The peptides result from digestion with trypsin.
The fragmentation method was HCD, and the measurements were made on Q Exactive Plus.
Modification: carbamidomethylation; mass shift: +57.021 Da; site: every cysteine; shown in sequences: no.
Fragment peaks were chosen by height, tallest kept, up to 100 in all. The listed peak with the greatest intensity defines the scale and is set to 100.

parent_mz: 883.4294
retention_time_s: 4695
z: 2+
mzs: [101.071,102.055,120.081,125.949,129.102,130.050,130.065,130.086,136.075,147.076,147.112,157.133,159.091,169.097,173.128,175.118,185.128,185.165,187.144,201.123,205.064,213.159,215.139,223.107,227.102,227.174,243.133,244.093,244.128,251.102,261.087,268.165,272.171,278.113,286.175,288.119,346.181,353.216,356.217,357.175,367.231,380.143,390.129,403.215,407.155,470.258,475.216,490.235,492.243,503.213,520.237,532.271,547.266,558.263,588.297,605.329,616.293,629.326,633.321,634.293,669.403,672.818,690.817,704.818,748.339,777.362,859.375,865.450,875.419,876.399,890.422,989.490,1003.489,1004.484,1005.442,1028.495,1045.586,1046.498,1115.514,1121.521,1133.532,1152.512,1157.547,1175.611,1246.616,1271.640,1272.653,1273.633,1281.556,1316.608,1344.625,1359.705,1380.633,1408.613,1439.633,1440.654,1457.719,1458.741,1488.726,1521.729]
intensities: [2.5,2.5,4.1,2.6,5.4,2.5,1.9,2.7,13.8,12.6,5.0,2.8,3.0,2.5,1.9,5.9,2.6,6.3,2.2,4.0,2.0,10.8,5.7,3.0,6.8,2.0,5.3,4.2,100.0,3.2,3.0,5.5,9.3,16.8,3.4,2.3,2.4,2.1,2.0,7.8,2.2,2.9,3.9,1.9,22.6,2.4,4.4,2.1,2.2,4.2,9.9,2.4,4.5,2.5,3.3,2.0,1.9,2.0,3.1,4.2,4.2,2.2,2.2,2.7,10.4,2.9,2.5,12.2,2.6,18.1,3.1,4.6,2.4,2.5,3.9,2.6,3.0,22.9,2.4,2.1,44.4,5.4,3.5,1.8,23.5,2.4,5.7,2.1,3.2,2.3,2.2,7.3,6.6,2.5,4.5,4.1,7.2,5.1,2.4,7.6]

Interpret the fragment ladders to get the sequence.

Given a precursor m/z of 883.4294 and a charge of 2+, the neutral mass equals 1764.844 Da.

y fragments, read from the C-terminus, starting with one water and one proton (19.018):
y1 175.118: +156.100 = R
y2 272.171: +97.053 = P
y3 403.215: +131.044 = M
y4 490.235: +87.020 = S
y5 547.266: +57.031 = G
y6 634.293: +87.027 = S
y7 748.339: +114.046 = N
y8 876.399: +128.060 = Q
y9 989.490: +113.091 = L/I
y10 1046.498: +57.008 = G
y11 1133.532: +87.034 = S
y12 1246.616: +113.084 = L/I
y13 1359.705: +113.089 = L/I
Going from the last y ion to the whole peptide (MH+): 406.15 = unidentified residues

b ladder as read from the N-terminus, with a proton (1.007) as the base:
b2 278.113: +277.106 = a gap consistent with N + Y
b3 407.155: +129.042 = E
b4 520.237: +113.082 = L/I
b5 633.321: +113.084 = L/I

From these steps alone: [277.106]ELLSGLQNSGSMPR. Any L could be I.

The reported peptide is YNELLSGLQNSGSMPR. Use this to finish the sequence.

Gap 277.106 -> YN (277.106)
Peptide mass: 1764.846 Da (calculated).

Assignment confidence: 99%
Labelled peaks: y1 at 175.118 | y2 at 272.171 | y3 at 403.215 | y4 at 490.235 | y5 at 547.266 | y6 at 634.293 | y7 at 748.339 | y8 at 876.399 | y9 at 989.490 | y10 at 1046.498 | y11 at 1133.532 | y12 at 1246.616 | y13 at 1359.705 | y14 at 1488.726 | b2 at 278.113 | b3 at 407.155 | b4 at 520.237 | b5 at 633.321 | y8-NH3 at 859.375 | y10-H2O at 1028.495 | y11-H2O at 1115.514 | y11-H2O(2+) at 558.263 | b2-NH3 at 261.087 | b3-NH3 at 390.129 | b4-NH3 at 503.213 | b5-NH3 at 616.293 | a4 at 492.243 | a5 at 605.329 | internal-LS-CO at 173.128 | internal-LS at 201.123 | internal-EL-CO at 215.139 | internal-LL at 227.174 | internal-EL at 243.133 | internal-NE at 244.093 | internal-ELL at 356.217 | internal-NEL at 357.175 | internal-NELL at 470.258 | immonium Q at 101.071 | immonium E at 102.055 | immonium Y at 136.075